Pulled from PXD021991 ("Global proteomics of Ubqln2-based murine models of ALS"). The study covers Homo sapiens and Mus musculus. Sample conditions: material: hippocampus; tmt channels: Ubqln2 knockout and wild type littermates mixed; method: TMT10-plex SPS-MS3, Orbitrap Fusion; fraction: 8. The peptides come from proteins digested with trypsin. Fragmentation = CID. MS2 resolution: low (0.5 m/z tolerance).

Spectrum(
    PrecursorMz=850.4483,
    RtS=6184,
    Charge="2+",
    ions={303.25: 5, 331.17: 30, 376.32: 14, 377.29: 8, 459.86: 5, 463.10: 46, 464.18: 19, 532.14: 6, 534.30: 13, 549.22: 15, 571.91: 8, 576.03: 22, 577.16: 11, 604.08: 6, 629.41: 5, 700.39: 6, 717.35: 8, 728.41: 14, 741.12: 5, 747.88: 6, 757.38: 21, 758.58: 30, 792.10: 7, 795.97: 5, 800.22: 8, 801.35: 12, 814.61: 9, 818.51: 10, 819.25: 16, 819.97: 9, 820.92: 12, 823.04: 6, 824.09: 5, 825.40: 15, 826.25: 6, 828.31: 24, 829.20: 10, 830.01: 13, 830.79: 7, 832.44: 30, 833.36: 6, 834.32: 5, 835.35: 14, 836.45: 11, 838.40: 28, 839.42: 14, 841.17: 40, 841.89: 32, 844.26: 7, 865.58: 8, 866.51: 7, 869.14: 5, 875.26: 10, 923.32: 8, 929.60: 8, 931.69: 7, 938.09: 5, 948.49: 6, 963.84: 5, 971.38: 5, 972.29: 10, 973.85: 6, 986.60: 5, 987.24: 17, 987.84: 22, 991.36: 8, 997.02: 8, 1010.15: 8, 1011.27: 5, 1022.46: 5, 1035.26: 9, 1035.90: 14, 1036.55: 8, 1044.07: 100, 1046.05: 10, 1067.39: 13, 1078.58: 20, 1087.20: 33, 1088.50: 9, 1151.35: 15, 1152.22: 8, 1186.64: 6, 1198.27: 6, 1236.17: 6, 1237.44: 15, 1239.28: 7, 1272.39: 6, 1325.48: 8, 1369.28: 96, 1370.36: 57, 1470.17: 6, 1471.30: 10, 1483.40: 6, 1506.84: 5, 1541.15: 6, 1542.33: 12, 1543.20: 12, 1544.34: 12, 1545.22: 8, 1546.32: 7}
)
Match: [TMT6plex]-TPSGGVFFESSVTR, near certain, 99%
Calculated mass: 1698.8780 Da; Precursor mass error: +2.4 ppm; Bonds covered: 7 of 13; Protein: Sushi domain-containing protein 4 (Susd4, Q8BH32); Position in protein: 69-82
Fragment assignments: 1369.28: y13, 1370.36: y13+i, 841.17: p-18^2, 331.17: b1, 825.40: y7, 1151.35: b9, 549.22: y5, 728.41: b6, 875.26: b7, 972.29: y8, 1152.22: b9+i, 1325.48: b11, 700.39: a6, 532.14: y5-17, 826.25: y7+i, 629.41: b5, 1022.46: b8, 303.25: a1